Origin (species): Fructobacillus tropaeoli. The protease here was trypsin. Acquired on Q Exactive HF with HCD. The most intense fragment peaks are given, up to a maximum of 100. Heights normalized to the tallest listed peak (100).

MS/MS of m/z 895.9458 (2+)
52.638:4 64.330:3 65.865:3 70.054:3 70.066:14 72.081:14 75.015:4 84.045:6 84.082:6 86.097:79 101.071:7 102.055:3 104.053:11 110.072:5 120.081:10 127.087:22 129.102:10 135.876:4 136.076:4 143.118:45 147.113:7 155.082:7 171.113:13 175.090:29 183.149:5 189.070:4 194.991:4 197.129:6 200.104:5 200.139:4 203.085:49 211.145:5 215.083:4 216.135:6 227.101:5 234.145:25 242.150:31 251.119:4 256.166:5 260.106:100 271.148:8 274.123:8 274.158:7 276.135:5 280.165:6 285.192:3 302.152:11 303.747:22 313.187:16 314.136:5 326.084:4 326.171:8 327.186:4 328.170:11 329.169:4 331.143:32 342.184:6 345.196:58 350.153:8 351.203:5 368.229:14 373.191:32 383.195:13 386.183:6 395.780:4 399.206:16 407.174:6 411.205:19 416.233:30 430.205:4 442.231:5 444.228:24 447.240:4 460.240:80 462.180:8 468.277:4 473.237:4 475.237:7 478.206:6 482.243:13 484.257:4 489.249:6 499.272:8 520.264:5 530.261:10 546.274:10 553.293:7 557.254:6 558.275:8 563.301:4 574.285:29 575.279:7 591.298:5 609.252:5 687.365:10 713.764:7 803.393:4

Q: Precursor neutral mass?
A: A neutral mass of 1789.877 Da follows from (m/z − 1.00728) × 2.

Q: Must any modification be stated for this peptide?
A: No modification to report.

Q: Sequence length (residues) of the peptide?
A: It contains 17 residues.

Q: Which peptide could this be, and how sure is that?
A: AMGIAMFGPIDINPESK
Confidence: 99%
Could also be: none

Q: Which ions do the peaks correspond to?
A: immonium P 70.066, immonium E-H2O 84.045, immonium K-NH3 84.082, immonium L/I 86.097, immonium E 102.055, immonium M 104.053, immonium F 120.081, int(GP-CO) 127.087, y1-H2O 129.102, int(GI-CO) 143.118, y1 147.113, int(GP) 155.082, int(GI) 171.113, a2 175.090, int(PI-CO) 183.149, int(MG) 189.070, b2 203.085, int(PI) 211.145, y2-H2O 216.135, int(PE) 227.101, y2 234.145, int(GIA) 242.150, b3 260.106, int(MGI) 302.152, int(PES) 314.136, int(PID) 326.171, a4 345.196, int(AMF) 350.153, b4 373.191, int(GPID) 383.195, int(AMFG) 407.174, a5 416.233, y4-H2O 442.231, b5 444.228, y4 460.240, b6-H2O 557.254, y5 574.285, y6 687.365

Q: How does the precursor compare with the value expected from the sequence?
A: The error is +1.5 ppm relative to the theoretical m/z of 895.9444.